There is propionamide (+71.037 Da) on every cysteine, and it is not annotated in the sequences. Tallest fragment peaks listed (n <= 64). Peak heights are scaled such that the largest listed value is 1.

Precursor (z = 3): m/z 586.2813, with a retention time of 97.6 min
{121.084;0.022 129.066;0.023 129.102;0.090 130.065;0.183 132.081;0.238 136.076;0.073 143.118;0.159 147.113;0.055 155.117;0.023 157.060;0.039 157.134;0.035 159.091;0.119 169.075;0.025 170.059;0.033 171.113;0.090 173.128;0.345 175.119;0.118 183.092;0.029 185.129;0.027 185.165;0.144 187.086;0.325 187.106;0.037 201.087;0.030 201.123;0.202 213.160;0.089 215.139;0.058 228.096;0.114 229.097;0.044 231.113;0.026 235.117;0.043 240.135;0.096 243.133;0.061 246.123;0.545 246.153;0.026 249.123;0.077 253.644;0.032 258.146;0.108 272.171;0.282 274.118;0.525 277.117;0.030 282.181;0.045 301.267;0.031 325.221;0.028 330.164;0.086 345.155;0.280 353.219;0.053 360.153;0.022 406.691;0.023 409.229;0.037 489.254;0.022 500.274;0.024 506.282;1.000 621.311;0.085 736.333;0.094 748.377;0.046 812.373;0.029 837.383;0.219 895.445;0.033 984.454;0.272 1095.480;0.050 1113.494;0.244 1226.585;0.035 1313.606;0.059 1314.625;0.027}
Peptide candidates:
* SWAVSIEFTDDPHPR, probability 99%
PTMs: none
Matched intensity: 73%
Bonds covered: 13 of 14
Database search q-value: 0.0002
Measured neutral mass: 1755.822 Da
Order not fixed by the main ion series: S1-W2
Identified fragments:
ion	m/z
y1	175.119
y2	272.171
y3	409.229
y4	506.282
y4++	253.644
y5	621.311
y6	736.333
y7	837.383
y8	984.454
y9	1113.494
y10	1226.585
y11	1313.606
b2	274.118
b3	345.155
y4-NH3	489.254
y9-H2O	1095.480
a2	246.123
internal AV-CO	143.118
internal AV	171.113
internal SI-CO	173.128
internal VS	187.106
internal SI	201.123
internal IE-CO	215.139
internal FT-H2O	231.113
internal PH	235.117
internal AVS-H2O	240.135
internal IE	243.133
internal FT	249.123
internal AVS	258.146
internal EF	277.117
internal SIE	330.164
immonium W	159.091

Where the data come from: Recorded for this sample: method: Q Exactive HF. Proteins were cut into peptides with trypsin. MS/MS fragmentation: HCD.